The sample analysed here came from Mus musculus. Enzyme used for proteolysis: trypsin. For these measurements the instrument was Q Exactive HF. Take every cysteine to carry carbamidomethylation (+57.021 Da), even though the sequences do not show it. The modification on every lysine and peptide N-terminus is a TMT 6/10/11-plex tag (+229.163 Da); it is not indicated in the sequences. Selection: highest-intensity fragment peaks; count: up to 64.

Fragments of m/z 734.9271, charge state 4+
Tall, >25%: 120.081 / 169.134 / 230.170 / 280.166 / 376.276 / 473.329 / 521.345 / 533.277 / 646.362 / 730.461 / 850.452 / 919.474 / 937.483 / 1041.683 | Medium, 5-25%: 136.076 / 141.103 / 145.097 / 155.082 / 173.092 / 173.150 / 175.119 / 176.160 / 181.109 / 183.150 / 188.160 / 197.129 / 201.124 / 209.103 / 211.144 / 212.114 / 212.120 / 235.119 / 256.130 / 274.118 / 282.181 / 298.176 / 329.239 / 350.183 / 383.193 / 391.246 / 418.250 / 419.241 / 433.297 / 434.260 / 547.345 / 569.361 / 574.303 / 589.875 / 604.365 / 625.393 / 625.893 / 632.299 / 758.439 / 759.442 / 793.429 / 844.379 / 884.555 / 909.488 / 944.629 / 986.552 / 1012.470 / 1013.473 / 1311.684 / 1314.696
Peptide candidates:
1. TSDIFGSPVTATAPLAHPNKPK: 0.99
Modifications: only the fixed ones
Formula: C125[13C]12H221N30[15N]3O37
Calculated monoisotopic mass: 2935.6740 Da
Error: +1.8 ppm
Explained intensity: 77%
Bond coverage: 13 of 21
Taxon: Mus musculus
Measured neutral mass: 2935.679 Da
Annotated peaks:
y_1 376.276
y_2 473.329
y_4 944.629
y_5 1041.683
y_5++ 521.345
y_6++ 589.875
y_7++ 625.393
y_9++ 730.461
b_2 418.250
b_3 533.277
b_4 646.362
b_5 793.429
b_6 850.452
b_7 937.483
b_7-H2O 919.474
a_7 909.488
internal TA-CO 145.097
internal TA-H2O 155.082
internal PV-CO 169.134
internal TA 173.092
internal AH-CO 181.109
internal PL-CO 183.150
internal PV 197.129
internal VT 201.124
internal AH 209.103
internal PL 211.144
internal HP 235.119
internal PVT-H2O 280.166
internal APL 282.181
internal PVT 298.176
internal PLAH 419.241
internal PNK 569.361
immonium F 120.081
tag ion 230.170
y_7++ iso1 625.893